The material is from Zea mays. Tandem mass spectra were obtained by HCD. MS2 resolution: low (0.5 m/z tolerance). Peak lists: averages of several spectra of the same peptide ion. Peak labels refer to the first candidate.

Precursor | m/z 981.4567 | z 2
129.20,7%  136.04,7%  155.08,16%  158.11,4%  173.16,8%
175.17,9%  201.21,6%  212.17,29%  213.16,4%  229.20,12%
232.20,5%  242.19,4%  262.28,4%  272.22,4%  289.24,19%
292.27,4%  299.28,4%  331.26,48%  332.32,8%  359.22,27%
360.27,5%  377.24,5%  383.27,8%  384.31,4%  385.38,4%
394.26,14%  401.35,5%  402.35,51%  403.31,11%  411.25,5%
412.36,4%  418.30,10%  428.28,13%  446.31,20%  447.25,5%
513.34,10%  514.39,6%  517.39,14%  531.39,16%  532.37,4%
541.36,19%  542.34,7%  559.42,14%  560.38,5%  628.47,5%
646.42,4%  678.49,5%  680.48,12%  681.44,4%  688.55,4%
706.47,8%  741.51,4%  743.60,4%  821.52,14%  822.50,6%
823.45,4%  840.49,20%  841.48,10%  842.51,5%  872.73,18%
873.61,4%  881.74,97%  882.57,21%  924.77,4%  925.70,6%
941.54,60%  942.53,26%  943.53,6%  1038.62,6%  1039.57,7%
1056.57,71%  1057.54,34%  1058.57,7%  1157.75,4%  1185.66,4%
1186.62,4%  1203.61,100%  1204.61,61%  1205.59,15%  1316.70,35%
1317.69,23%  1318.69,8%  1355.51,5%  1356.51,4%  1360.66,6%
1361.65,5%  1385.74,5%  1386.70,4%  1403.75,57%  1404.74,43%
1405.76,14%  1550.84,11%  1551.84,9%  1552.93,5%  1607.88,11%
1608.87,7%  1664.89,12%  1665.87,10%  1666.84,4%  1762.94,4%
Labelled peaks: immonium Y at 136.04, y1-NH3 at 158.11, a2 at 173.16, y1 at 175.17, b2 at 201.21, y2 at 232.20, y3-NH3 at 272.22, y3 at 289.24, b5-H2O at 394.26, y4 at 402.35, y4 iso1 at 403.31, b5 at 412.36, y5 at 517.39, a6 at 531.39, b6-H2O at 541.36, b6 at 559.42, b6 iso1 at 560.38, b7-H2O at 628.47, b7 at 646.42, y6 at 680.48, y6 iso1 at 681.44, b8-H2O at 741.51, y7 at 840.49, y7 iso1 at 841.48, y16-H2O++ at 872.73, y16++ at 881.74, y8 at 941.54, y8 iso1 at 942.53, y9-H2O at 1038.62, y9-NH3 at 1039.57, y9 at 1056.57, y9 iso1 at 1057.54, y10-H2O at 1185.66, y10 at 1203.61, y10 iso1 at 1204.61, y11 at 1316.70, y11 iso1 at 1317.69, y12-H2O at 1385.74, y12 at 1403.75, y12 iso1 at 1404.74, y13 at 1550.84, y13 iso1 at 1551.84, y14 at 1607.88, y14 iso1 at 1608.87, y15 at 1664.89, y15 iso1 at 1665.87
Assignment: LSPGGFSLFDTC[Carbamidomethyl]YDLGGR
Confidence in the match: 0.99
Modifications: carbamidomethylation on C12
Molecular formula: C87H128N22O28S
Cleavages seen: 16 of 17
Residues the ladder does not order: L1-S2